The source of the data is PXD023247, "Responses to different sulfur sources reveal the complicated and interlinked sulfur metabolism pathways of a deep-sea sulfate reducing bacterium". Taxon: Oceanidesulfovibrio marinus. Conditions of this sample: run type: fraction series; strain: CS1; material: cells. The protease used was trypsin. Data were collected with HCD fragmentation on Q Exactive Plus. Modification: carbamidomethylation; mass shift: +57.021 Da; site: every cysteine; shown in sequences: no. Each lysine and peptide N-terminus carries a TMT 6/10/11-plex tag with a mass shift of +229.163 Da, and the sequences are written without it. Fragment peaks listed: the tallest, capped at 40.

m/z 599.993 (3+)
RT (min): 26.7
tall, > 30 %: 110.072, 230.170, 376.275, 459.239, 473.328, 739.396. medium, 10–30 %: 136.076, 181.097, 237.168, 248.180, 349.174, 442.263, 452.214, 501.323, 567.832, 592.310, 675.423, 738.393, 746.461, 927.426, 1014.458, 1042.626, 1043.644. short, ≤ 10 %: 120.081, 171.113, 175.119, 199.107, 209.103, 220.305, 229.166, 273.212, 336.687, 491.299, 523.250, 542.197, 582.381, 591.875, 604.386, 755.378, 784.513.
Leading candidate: SSSTYGDSPTLPK - 99%
PTMs: only the fixed ones
Molecular formula: C73[13C]8H130N16[15N]2O27
Matched intensity: 40%
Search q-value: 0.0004
Measured neutral mass: 1796.957 Da
Peak assignments:
m/z 473.33: y2
m/z 230.17: whole tag
m/z 376.28: y1
m/z 927.43: b7
m/z 136.08: Imm-Y
m/z 237.17: y2++
m/z 1014.46: b8
m/z 592.31: b4
m/z 755.38: b5
m/z 784.51: y5